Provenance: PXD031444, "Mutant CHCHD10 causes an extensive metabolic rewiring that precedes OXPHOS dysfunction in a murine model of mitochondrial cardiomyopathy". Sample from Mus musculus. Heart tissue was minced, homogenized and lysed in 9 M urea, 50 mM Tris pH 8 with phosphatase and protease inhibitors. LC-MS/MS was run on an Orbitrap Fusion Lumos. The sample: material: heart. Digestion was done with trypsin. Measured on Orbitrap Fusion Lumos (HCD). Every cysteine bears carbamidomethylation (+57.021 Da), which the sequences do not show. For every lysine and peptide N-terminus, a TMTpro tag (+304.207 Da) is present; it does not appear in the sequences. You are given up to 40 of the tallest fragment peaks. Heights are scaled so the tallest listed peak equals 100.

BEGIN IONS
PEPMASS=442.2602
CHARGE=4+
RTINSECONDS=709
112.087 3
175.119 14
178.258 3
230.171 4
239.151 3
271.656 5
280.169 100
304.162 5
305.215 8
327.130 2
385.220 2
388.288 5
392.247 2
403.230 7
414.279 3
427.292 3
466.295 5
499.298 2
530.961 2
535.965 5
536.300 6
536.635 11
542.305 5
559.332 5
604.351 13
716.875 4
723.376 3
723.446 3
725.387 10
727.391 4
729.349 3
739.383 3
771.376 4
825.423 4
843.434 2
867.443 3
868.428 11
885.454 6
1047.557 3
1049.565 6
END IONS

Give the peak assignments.
175.119	y1 +R
304.162	y2 +E
559.332	y4 +VR
280.169	y4(2+)
885.454	y8
392.247	b1 +S
604.351	b7(2+)
542.305	y4-17
271.656	y4-17(2+)
771.376	y7-17
867.443	y8-18
868.428	y8-17
327.130	internal PGGD
385.220	internal VRE
112.087	Imm-R-17
305.215	intact tag

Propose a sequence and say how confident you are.
SGKPGGDVRER (0.99)

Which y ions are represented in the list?
y1, y2, y4 and y8.